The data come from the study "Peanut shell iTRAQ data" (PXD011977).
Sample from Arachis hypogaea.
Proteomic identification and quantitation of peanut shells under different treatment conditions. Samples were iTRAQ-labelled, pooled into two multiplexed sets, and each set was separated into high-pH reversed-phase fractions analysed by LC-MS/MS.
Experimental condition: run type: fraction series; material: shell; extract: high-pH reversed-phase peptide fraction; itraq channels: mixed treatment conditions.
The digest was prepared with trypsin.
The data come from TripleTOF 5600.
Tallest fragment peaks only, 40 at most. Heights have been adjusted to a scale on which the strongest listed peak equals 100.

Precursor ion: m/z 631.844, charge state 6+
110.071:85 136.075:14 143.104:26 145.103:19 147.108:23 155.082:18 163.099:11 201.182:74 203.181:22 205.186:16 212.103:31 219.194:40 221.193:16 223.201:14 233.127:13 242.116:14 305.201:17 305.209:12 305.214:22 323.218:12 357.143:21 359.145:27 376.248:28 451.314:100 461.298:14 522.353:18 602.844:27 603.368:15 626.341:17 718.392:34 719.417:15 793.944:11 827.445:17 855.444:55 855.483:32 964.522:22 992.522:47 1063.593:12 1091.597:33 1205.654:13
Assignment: [+304.2054]-ALNDHHVLLEGTLLK[+304.2054]PNM[+15.9949]VTPGSDSAK[+304.2054] [0.85]; alternatively another sequence or form [0.15]
Elemental formula: C145[13C]21H277N44[15N]3O50S
Theoretical neutral mass: 3785.0914 Da
Intensity explained: 44%
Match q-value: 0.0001
Stretches of unproven order: L2-N3, L9-D24
Ion assignments:
- 451.31: y1 +K[+304.2054]
- 522.35: y2 +A
- 305.20: y3^2 +S
- 376.25: b1 +[+304.2054]-A
- 603.37: b3 +LN
- 718.39: b4 +D
- 992.52: b6 +HH
- 1091.60: b7 +V
- 602.84: b8^2 +L
- 793.94: b12-H2O^2
- 964.52: a6
- 1063.59: a7
- 110.07: immonium H
- 305.21: tag ion